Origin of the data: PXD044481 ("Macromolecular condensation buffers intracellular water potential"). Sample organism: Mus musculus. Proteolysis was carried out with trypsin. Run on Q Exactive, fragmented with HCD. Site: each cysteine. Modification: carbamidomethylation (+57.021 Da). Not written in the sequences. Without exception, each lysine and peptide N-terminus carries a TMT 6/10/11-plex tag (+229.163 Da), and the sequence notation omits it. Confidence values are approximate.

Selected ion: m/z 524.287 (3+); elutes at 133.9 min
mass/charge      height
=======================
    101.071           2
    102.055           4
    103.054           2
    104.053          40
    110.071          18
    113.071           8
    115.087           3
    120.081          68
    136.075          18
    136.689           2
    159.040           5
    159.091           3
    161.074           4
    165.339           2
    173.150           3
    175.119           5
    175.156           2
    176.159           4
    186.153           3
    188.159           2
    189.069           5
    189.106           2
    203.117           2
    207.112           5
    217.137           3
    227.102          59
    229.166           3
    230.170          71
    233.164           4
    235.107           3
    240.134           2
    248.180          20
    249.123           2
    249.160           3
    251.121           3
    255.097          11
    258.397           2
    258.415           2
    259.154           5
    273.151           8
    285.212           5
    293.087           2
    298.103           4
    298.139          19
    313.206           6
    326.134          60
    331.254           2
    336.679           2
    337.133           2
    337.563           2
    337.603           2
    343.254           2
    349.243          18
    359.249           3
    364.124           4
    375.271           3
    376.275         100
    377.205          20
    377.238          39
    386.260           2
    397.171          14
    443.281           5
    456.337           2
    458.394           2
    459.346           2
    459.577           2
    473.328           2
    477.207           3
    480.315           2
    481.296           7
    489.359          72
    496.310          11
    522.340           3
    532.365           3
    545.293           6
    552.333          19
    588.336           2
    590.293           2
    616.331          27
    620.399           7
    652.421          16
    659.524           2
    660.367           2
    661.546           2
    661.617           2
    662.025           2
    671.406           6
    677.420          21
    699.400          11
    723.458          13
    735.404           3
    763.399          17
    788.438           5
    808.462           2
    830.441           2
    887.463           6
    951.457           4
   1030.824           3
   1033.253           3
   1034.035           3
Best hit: M[+15.9949]PAAFMGMLK (confident, 99%)
Modifications: oxidation on M1 | Intensity explained: 50% | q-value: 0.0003 | Protein: Prostaglandin reductase 1 (Ptgr1, Q91YR9) | Position in protein: 309-318
Assignments:
m/z 376.28: y1
m/z 489.36: y2
m/z 230.17: intact tag
m/z 120.08: immonium F
m/z 104.05: immonium M
m/z 616.33: b4
m/z 677.42: y4
m/z 377.21: b1
m/z 552.33: b4-CH4SO
m/z 763.40: b5
m/z 699.40: b5-CH4SO
m/z 481.30: b3-CH4SO
m/z 620.40: y3
m/z 887.46: b7-CH4SO
m/z 545.29: b3
m/z 951.46: b7
m/z 359.25: y1-NH3
m/z 735.40: a5
m/z 808.46: y5
m/z 588.34: a4
m/z 830.44: b6-CH4SO
m/z 240.13: PAA internal